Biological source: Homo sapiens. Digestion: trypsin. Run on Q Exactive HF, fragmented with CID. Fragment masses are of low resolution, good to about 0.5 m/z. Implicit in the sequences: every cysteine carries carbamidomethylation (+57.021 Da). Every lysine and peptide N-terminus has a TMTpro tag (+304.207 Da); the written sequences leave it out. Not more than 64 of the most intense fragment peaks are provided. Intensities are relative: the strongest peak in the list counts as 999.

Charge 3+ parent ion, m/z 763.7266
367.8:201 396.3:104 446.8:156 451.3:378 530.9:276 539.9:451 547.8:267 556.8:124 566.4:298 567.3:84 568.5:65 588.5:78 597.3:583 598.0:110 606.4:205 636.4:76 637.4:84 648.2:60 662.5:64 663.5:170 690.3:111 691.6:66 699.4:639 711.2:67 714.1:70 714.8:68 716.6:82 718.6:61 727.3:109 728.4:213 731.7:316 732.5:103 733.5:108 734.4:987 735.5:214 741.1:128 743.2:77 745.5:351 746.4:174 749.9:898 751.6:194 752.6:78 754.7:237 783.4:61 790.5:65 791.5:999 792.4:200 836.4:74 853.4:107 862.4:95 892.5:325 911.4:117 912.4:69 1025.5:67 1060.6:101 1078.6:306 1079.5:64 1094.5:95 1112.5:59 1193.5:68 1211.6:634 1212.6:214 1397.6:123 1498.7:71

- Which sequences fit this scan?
  SEDFQNSVWTGPADK - almost certain, 99%

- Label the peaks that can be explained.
  y1 +K (451.3) | y2 +D (566.4) | y3 +A (637.4) | y4 +P (734.4) | y4++ (367.8) | y5 +G (791.5) | y5++ (396.3) | y6 +T (892.5) | y6++ (446.8) | y7 +W (1078.6) | y7++ (539.9) | b3 +SED (636.4) | b4 +F (783.4) | b5 +Q (911.4) | b6 +N (1025.5) | b7 +S (1112.5) | b7++ (556.8) | b8 +V (1211.6) | b8++ (606.4) | b9 +W (1397.6) | b9++ (699.4) | b10 +T (1498.7) | b10++ (749.9) | b13++ +GPA (862.4) | y7-H2O (1060.6) | y7-H2O++ (530.9) | b7-H2O (1094.5) | b7-H2O++ (547.8) | b8-H2O (1193.5) | b8-H2O++ (597.3) | b10-H2O++ (741.1) | b13-H2O++ (853.4) | y10++ or b9-H2O++ (690.3) | y2 M+1 (567.3) | y4 M+1 (735.5) | y5 M+1 (792.4) | b5 M+1 (912.4) | y7 M+1 (1079.5) | b8 M+1 (1212.6)

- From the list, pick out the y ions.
  y1, y2, y3, y4, y5, y6 and y7.

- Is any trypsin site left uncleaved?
  No, none.

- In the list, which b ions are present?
  b3, b4, b5, b6, b7, b8, b9, b10 and b13.